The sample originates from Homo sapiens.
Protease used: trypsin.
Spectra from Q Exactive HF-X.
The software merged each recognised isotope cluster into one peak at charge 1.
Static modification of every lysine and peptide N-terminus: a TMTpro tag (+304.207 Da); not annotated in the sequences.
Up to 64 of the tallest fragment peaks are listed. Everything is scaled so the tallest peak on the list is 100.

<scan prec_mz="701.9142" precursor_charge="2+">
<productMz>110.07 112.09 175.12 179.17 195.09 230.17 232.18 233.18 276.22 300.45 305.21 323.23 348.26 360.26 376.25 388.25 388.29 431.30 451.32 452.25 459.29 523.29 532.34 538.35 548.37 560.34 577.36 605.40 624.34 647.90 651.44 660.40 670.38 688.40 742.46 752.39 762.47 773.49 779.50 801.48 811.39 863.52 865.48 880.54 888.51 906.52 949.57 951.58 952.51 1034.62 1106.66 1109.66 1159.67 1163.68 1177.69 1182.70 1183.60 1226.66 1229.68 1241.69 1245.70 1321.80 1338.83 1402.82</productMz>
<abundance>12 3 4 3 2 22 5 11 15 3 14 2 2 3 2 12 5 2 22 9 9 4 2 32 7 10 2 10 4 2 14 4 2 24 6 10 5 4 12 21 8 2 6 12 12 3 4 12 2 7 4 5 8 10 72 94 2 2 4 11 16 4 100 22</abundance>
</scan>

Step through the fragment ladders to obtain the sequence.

The precursor at m/z 701.9142, charge 2+, has a neutral mass of 1401.814 Da.

Reading the y ions from the C-terminus, with water plus a proton (19.018) as the start:
y1 451.32: +432.30 = K(+304.21)
y2 538.35: +87.03 = S
y3 651.44: +113.09 = L/I
y4 779.50: +128.06 = Q
y5 880.54: +101.04 = T
y6 951.58: +71.04 = A
Delta (MH+ - last y): 451.24 = M(+15.99) with the terminal +304.21

From a start of one proton (1.007), the b ions read from the N-terminal end:
b1 452.25: +451.24 = M(+15.99) with the terminal +304.21
b2 523.29: +71.04 = A
b3 624.34: +101.05 = T
b4 752.39: +128.05 = Q
b5 865.48: +113.09 = L/I
b6 952.51: +87.03 = S
Difference between MH+ less water and the last b ion: 432.30 = K(+304.21)

Spectrum assigned to M[Oxidation]ATQISK (calc. 1401.815 Da). Telling L from I takes more than these masses.

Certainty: 0.99
Marked peaks:
mz,ion
451.32,y1+
538.35,y2+
651.44,y3+
779.50,y4+
880.54,y5+
951.58,y6+
452.25,b1+
523.29,b2+
624.34,b3+
752.39,b4+
865.48,b5+
952.51,b6+
762.47,y4-NH3+
863.52,y5-NH3+
459.29,b2-CH4SO+
560.34,b3-CH4SO+
688.40,b4-CH4SO+
801.48,b5-CH4SO+
888.51,b6-CH4SO+
1402.82,prec+
305.21,tag ion